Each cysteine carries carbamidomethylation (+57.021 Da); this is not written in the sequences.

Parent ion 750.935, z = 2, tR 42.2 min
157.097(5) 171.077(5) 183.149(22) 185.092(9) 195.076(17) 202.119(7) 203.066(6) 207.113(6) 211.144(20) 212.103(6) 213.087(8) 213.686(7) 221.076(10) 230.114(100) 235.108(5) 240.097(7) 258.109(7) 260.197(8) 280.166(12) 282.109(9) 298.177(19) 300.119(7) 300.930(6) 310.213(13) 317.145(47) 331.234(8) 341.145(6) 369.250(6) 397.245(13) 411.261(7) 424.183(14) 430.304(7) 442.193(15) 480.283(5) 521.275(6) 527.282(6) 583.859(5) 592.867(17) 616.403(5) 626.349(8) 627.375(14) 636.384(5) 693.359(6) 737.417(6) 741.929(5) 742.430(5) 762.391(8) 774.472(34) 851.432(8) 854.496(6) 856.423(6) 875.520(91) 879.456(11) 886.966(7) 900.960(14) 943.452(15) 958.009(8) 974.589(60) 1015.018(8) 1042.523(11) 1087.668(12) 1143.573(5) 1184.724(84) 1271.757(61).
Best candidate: TQSPIVTGTSVVALK 99%
Modifications: none
Intensity explained: 74%
Backbone bonds with an ion: 10 of 14
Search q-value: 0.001
Observed mass: 1499.855 Da
Cleavage: one end was not made by the enzyme
Residues whose order the peaks leave open: T1-Q2, G8-T9, S10-V11, L14-K15
Ion assignments: 157.097 int(SP-CO) | 183.149 int(PI-CO) | 185.092 int(SP) | 202.119 a(2) | 211.144 int(PI) | 212.103 b(2)-H2O | 213.087 b(2)-NH3 | 230.114 b(2) | 260.197 y(2) | 280.166 int(SPI-H2O) | 298.177 int(SPI) | 300.119 b(3)-NH3 | 310.213 int(PIV) | 317.145 b(3) | 331.234 y(3) | 397.245 int(SPIV) | 411.261 int(PIVT) | 430.304 y(4) | 527.282 b(5) | 583.859 y(12)-H2O(2+) | 592.867 y(12)(2+) | 616.403 y(6) | 626.349 b(6) | 627.375 y(13)-H2O(2+) | 636.384 y(13)(2+) | 741.929 parent-H2O(2+) | 742.430 parent-H2O(2+) 13C | 774.472 y(8) | 875.520 y(9) | 974.589 y(10) | 1087.668 y(11) | 1184.724 y(12) | 1271.757 y(13)

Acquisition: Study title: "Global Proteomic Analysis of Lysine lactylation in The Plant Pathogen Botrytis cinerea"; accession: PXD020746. The peptides result from digestion with trypsin. Mass spectrometer Q Exactive HF, fragmentation HCD.